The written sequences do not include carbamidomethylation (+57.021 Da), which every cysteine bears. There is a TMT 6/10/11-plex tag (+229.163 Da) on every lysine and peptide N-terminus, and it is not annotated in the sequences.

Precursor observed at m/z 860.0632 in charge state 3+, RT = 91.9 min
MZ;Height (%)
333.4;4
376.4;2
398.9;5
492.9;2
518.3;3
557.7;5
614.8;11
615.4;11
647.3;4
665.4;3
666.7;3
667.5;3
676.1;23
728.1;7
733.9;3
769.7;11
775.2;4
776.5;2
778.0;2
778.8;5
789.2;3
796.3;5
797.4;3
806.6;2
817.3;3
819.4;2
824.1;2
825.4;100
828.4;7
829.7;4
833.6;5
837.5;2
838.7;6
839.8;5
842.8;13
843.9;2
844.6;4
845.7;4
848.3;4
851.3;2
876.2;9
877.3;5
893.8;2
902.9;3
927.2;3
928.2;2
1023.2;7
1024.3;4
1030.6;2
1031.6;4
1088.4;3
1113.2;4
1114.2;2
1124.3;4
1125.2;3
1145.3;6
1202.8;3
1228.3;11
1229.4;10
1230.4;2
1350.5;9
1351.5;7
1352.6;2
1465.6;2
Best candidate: HLANMMGEDPETFTQEDIDR (0.99)
Monoisotopic mass: 2577.1678 Da
Mass error: -0.0 ppm
Explained intensity: 37%
Bond coverage: 8 of 19
Protein: Small ribosomal subunit protein uS9m (MRPS9, P82933)
Protein positions: 87-106
Precursor neutral mass: 2577.168 Da
Annotation: y11++ 676.1, b13-H2O++ 842.8, b9++ 614.8, b12-NH3++ or b12-H2O++ 769.7, b9 1228.3, b9 iso1 1229.4, y7 876.2, y11 1350.5, y8 1023.2, y11 iso1 1351.5, y7 iso1 877.3, b5 796.3, y9 1124.3, y8 iso1 1024.3, y6 775.2, b17++ 1088.4, y9 iso1 1125.2, b6 927.2, b5 iso1 797.4, b6 iso1 928.2

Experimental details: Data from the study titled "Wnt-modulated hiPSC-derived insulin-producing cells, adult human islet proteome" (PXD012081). Organism: Homo sapiens. The sample: run type: fraction series; material: hiPSC-derived pancreatic endocrine cells and adult pancreatic islets (mixed in TMT pool); extract: basic pH reversed-phase peptide fraction. Cleaved with trypsin. Tandem mass spectra were obtained on Orbitrap Fusion by means of CID fragmentation. MS2 resolution: low (0.5 m/z tolerance).